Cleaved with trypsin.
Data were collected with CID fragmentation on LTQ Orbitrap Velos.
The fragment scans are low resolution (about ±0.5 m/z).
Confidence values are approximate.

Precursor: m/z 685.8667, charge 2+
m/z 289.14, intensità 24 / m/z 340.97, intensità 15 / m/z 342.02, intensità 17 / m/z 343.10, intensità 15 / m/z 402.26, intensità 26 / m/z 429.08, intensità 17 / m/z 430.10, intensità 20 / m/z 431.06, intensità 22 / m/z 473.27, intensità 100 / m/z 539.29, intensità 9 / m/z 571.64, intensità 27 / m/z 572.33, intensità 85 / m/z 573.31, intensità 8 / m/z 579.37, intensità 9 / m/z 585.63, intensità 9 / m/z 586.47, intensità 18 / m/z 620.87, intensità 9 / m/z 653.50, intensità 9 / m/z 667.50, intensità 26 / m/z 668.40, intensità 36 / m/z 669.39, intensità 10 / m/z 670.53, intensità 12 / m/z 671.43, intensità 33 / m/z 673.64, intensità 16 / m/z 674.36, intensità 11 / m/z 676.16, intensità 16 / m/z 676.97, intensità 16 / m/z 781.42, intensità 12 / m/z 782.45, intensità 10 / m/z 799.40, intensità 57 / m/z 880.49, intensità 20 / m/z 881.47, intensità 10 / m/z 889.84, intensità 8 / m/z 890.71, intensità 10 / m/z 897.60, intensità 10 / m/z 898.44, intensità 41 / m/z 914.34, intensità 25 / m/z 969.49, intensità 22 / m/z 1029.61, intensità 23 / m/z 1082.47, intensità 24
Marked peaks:
289.14  y2
402.26  y3
473.27  y4
572.33  y5
671.43  y6
1029.61  y9
898.44  b8
969.49  b9
1082.47  b10
880.49  b8-H2O
781.42  b7-H2O or y7-H2O
799.40  y7 or b7
676.97  p-H2O²⁺
573.31  y5 13C
881.47  b8-H2O 13C
Top candidate: LDLDDQVVAINR
Est. probability: 0.99
PTMs: none
Formula: C58H99N17O21
Error: -0.9 ppm
Share of listed intensity explained: 56%
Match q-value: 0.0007